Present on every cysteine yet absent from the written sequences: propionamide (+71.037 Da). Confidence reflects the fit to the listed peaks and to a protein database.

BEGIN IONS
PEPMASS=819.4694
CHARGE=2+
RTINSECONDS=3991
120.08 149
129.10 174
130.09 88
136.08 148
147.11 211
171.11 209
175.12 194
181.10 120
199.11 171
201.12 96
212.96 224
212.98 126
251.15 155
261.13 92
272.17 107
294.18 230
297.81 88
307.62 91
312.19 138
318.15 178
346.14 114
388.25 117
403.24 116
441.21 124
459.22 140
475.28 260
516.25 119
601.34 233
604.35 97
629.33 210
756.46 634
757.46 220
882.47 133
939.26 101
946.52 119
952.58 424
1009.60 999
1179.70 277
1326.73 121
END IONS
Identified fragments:
147.11: y1
388.25: y4
475.28: y5
756.46: y8
952.58: y10
1009.60: y11
1179.70: y13
1326.73: y14
199.11: b2
312.19: b3
459.22: b4
516.25: b5
629.33: b6
882.47: b9
129.10: y1-H2O
130.09: y1-NH3
181.10: b2-H2O
294.18: b3-H2O
441.21: b4-H2O
171.11: a2
601.34: a6
201.12: int IS
261.13: int IM(+15.99)
318.15: int IM(+15.99)G
Peptide call: PTIM(+15.99)GIGPVPAISGALK
Assignment confidence: high, 99%
Modified residues: oxidation on M4
Chemical formula: C74H128N18O21S
Theoretical neutral mass: 1636.9222 Da
Intensity explained: 73%
Bonds covered: 10 of 16
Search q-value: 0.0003
Source protein: 3-ketoacyl-CoA thiolase, mitochondrial (ACAA2, Q3T0R7)
Species: Bos taurus
Observed mass: 1636.924 Da
Termini: one end was not made by the enzyme

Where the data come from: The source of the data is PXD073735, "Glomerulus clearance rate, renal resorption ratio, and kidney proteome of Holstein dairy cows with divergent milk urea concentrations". Taxonomy: Bos taurus. Experimental condition: strain: German Holstein; material: kidney cortex and medulla; medium: total mixed ration, 15% crude protein. The digest was prepared with trypsin. Acquisition instrument: Q Exactive HF.